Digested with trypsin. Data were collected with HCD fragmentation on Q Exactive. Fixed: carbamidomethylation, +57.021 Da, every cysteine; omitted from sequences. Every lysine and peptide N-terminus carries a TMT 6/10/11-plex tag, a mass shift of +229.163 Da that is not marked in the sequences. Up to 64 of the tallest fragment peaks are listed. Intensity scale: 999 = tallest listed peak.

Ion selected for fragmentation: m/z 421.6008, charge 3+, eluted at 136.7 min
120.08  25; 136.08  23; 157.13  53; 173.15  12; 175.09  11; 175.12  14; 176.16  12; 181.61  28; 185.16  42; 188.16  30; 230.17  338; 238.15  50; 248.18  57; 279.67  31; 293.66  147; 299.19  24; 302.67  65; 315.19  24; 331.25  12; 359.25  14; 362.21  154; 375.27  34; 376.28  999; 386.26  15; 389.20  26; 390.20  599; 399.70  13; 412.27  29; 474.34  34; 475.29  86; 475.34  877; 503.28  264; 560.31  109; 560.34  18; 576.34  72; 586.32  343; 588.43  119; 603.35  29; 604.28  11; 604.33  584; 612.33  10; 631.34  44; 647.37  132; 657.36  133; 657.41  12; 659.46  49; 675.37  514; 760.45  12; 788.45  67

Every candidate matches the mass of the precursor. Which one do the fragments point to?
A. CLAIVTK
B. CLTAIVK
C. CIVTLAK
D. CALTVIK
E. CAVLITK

B

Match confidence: 0.99
Explained peaks: 230.17 [whole tag], 359.25 [y1-NH3+], 362.21 [a1+], 376.28 [y1+], 390.20 [b1+], 475.29 [a2+], 475.34 [y2+], 503.28 [b2+], 576.34 [a3+], 586.32 [b3-H2O+], 588.43 [y3+], 604.33 [b3+], 647.37 [a4+], 657.36 [b4-H2O+], 659.46 [y4+], 675.37 [b4+], 760.45 [a5+], 788.45 [b5+]